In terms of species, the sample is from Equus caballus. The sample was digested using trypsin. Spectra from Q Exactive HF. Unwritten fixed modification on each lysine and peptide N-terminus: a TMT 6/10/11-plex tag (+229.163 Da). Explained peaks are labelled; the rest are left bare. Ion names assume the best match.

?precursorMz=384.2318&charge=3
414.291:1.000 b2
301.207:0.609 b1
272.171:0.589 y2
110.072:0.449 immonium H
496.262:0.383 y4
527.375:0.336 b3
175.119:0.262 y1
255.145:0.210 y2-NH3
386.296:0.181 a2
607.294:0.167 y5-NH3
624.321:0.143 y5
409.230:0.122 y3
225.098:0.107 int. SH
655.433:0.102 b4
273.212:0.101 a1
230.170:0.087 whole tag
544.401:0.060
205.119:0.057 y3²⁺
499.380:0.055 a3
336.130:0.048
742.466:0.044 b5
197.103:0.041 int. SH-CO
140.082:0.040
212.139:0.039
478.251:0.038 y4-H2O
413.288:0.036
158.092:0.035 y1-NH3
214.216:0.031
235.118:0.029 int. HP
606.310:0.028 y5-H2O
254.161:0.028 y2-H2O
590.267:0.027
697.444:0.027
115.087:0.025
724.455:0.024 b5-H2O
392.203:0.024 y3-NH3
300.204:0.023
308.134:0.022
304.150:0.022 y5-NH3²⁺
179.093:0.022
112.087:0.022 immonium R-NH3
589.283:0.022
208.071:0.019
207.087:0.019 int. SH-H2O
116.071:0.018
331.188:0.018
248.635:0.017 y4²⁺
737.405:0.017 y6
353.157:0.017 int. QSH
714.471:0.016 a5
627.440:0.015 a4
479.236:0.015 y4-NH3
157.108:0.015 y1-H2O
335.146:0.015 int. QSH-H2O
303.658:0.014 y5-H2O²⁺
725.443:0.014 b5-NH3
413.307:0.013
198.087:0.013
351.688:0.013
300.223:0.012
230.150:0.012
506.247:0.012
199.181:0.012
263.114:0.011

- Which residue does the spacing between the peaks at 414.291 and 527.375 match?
  Here the gap is 113.084, a match for leucine or isoleucine (L/I) with its residue mass of 113.084.

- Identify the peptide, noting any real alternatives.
  1) ALLQSHPR (0.99)

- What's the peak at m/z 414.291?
  That's b2 at m/z 414.291, in other words the first 2 residues (AL), charge 1+.